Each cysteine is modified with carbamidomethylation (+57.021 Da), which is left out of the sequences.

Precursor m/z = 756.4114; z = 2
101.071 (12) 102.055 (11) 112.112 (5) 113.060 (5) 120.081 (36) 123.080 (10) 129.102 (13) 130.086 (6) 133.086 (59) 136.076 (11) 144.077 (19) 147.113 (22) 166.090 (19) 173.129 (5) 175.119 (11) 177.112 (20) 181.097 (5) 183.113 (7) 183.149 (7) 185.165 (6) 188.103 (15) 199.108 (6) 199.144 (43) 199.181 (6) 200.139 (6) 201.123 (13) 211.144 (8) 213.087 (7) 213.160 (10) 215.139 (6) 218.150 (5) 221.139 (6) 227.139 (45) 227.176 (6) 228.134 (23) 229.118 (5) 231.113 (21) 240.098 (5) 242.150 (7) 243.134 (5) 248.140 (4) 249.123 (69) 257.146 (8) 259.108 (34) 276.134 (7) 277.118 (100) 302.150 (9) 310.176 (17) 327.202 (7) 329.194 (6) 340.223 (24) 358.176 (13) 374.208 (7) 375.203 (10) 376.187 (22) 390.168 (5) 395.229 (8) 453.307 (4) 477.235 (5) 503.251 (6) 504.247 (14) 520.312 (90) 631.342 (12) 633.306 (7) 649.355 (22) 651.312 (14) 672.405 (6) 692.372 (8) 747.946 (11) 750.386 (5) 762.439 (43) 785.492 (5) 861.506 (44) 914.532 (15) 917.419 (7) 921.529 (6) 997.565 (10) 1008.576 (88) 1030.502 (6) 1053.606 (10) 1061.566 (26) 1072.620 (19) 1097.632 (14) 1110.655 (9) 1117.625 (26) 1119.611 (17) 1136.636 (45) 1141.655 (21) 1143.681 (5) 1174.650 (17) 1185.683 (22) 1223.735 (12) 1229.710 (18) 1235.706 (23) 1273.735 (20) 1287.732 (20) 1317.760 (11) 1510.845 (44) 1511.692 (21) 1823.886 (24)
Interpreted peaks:
m/z 147.113: y1
m/z 310.176: y2
m/z 520.312: y4
m/z 649.355: y5
m/z 762.439: y6
m/z 861.506: y7
m/z 1008.576: y8
m/z 1136.636: y9
m/z 1235.706: y10
m/z 277.118: b2
m/z 376.187: b3
m/z 504.247: b4
m/z 651.312: b5
m/z 750.386: b6
m/z 129.102: y1-18
m/z 130.086: y1-17
m/z 631.342: y5-18
m/z 1119.611: y9-17
m/z 259.108: b2-18
m/z 358.176: b3-18
m/z 633.306: b5-18
m/z 102.055: a1
m/z 249.123: a2
m/z 183.149: internal-PL-28
m/z 185.165: internal-VL-28
m/z 200.139: internal-VQ-28
m/z 211.144: internal-PL
m/z 213.160: internal-VL
m/z 215.139: internal-LE-28
m/z 228.134: internal-VQ
m/z 243.134: internal-LE
m/z 248.140: internal-QF-28
m/z 276.134: internal-QF
m/z 374.208: internal-PLY
m/z 375.203: internal-FVQ
m/z 503.251: internal-EPLY
m/z 101.071: imm Q
m/z 120.081: imm F
m/z 136.076: imm Y
Top candidate: [Acetyl]-SFVQFVLEPLYK (moderate)
Observed mass: 1510.808 Da

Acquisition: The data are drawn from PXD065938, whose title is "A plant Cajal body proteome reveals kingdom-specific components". The sample was taken from Nicotiana benthamiana. Conditions of this sample: material: leaf nuclear fractions and isolated Cajal bodies; extract: fluorescence-activated sorted nuclei and particles, crosslink reversed; method: label-free, Orbitrap Exploris 480, top20 HCD; pooled peak list. The protein sample was treated with trypsin for digestion. These are deconvoluted peaks, so an ion of higher charge, the precursor included, can appear at its 1+ m/z.